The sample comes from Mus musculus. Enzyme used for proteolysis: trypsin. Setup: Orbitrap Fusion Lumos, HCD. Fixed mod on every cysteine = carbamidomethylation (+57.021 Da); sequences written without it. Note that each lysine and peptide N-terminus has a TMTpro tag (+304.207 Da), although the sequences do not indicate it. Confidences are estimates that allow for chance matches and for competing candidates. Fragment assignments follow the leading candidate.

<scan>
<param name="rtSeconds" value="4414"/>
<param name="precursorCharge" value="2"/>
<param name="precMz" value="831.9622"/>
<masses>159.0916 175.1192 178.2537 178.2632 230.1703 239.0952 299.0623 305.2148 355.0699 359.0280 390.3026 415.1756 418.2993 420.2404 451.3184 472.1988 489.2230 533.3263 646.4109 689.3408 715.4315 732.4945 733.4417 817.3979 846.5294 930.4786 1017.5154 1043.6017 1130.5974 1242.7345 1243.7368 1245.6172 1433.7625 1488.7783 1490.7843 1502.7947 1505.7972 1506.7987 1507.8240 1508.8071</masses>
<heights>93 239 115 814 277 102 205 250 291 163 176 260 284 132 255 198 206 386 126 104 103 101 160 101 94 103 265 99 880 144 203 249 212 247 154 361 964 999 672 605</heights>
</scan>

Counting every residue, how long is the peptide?
12 residues long.

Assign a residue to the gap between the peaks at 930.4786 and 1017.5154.
They sit 87.0368 apart, and that matches serine (S) (residue mass 87.0320).

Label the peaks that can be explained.
y1+	175.1192
intact tag	305.2148
a1+	390.3026
y3-NH3+	415.1756
b1+	418.2993
y4-NH3+	472.1988
y4+	489.2230
b2+	533.3263
b3+	646.4109
y6+	689.3408
b4-H2O+	715.4315
b4+	733.4417
y7+	817.3979
b5+	846.5294
y8+	930.4786
y9+	1017.5154
b7-H2O+	1043.6017
y10+	1130.5974
y11+	1245.6172

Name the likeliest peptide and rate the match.
LDISIQSLGPCR, probability 0.99